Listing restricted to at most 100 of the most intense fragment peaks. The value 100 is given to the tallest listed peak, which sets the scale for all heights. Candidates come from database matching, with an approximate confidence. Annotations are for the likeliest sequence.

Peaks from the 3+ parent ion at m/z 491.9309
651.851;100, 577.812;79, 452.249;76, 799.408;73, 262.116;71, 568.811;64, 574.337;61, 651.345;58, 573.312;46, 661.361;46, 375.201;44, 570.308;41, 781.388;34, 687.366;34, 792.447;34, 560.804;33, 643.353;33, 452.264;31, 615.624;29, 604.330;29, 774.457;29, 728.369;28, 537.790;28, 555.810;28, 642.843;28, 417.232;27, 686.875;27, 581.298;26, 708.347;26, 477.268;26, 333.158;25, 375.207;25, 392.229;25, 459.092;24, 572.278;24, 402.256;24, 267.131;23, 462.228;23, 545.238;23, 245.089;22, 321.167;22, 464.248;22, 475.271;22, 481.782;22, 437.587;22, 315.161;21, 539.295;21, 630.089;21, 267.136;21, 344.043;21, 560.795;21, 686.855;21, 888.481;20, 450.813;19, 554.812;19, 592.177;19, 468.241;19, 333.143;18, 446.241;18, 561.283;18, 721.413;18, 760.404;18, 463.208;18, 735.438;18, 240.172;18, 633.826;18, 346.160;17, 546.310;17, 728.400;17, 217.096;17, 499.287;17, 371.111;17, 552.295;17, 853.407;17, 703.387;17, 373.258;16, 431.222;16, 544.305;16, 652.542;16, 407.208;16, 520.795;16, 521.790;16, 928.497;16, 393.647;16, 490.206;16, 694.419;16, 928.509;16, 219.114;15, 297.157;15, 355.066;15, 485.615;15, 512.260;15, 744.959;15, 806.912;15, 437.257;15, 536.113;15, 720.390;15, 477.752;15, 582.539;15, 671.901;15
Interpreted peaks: y2 = 267.136, y4 = 452.249, y5 = 581.298, y6 = 728.369, y7 = 799.408, y8²⁺ = 464.248, y9²⁺ = 520.795, y10²⁺ = 577.812, y11²⁺ = 651.345, y12²⁺ = 686.875, b11²⁺ = 604.330, y7-H2O = 781.388, y10-H2O²⁺ = 568.811, y11-NH3²⁺ = 642.843, b7-H2O = 728.400, internal AFN = 333.158, internal FNL = 375.207, internal AFNL = 446.241
Ranking:
#1 TAFNLKAFEGKTF, 99%
PTMs: none; Chemical formula: C70H104N16O19; Intensity explained: 26%; Bonds covered: 10 of 12; Source protein: 2-oxoglutarate dehydrogenase-like, mitochondrial (Ogdhl, E9Q7L0); Residues: 1017-1029; Precursor neutral mass: 1472.771 Da

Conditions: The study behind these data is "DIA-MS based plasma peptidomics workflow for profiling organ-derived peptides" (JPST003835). Derived from Mus musculus. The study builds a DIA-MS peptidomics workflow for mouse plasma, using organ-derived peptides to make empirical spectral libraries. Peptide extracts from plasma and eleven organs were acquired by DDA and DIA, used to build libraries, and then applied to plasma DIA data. The sample: material: cerebellum; extract: endogenous peptide extract. The samples were not digested with a protease. Spectra were acquired on timsTOF HT.